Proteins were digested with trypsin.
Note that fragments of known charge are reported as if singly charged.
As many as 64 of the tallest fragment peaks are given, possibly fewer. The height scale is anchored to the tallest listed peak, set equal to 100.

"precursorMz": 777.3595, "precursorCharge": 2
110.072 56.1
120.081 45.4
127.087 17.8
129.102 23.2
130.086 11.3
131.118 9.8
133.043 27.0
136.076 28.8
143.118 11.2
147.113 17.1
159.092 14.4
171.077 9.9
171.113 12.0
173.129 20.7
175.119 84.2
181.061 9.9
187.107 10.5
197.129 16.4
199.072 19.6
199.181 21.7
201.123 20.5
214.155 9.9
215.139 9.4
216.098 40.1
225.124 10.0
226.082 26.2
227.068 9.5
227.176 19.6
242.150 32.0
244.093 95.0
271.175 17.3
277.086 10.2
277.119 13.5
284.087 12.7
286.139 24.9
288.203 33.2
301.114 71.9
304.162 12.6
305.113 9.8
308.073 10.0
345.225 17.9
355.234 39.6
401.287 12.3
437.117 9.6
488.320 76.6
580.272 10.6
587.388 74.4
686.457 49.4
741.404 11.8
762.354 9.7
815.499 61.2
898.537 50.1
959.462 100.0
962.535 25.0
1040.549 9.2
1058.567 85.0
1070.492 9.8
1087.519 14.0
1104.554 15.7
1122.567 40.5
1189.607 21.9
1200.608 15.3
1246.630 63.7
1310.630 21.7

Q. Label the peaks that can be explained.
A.
244.093 → b2
1058.567 → y9-CH4SO
175.119 → y1
488.320 → y4
587.388 → y5
301.114 → b3
1246.630 → y11-CH4SO
815.499 → y7
898.537 → y8-CH4SO
686.457 → y6
1122.567 → y9
216.098 → a2
288.203 → y2
133.043 → immonium C(cam)
226.082 → b2-H2O
962.535 → y8
1189.607 → y10-CH4SO
199.181 → internal-IL-CO
1310.630 → y11
173.129 → internal-SI-CO
201.123 → internal-SI
227.176 → internal-IL
271.175 → y2-NH3
1104.554 → y9-H2O
284.087 → b3-NH3
401.287 → y3
187.107 → internal-VS
277.086 → internal-M(+15.99)E
308.073 → internal-C(+57.02)M(+15.99)
437.117 → internal-C(+57.02)M(+15.99)E
227.068 → b2-NH3

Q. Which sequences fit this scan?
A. NEGMC(+57.02)M(+15.99)EVVSILR
Probability: 0.99